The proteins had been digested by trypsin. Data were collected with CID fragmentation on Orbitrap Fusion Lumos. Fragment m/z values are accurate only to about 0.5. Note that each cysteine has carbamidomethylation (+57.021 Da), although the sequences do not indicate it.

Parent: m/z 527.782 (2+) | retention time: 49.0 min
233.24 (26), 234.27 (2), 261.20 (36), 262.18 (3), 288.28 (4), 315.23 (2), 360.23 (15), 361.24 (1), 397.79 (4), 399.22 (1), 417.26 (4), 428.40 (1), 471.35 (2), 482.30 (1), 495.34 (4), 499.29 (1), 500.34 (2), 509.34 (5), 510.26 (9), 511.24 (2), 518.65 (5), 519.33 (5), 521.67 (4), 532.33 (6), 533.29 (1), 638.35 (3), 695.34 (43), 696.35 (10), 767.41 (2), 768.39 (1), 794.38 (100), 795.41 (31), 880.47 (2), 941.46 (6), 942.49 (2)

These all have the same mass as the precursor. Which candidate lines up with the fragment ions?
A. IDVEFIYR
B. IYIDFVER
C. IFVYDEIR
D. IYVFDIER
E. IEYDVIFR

Choose C, IFVYDEIR. The b and y ion matches total 3 for A, 3 for B, 13 for C, 6 for D and 4 for E.

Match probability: 99%
Peaks accounted for:
233.24	a2
261.20	b2
288.28	y2
360.23	b3
361.24	b3 M+1
397.79	y6^2+
417.26	y3
495.34	a4
532.33	y4
533.29	y4 M+1
638.35	b5
695.34	y5
696.35	y5 M+1
767.41	b6
768.39	b6 M+1
794.38	y6
795.41	y6 M+1
880.47	b7
941.46	y7
942.49	y7 M+1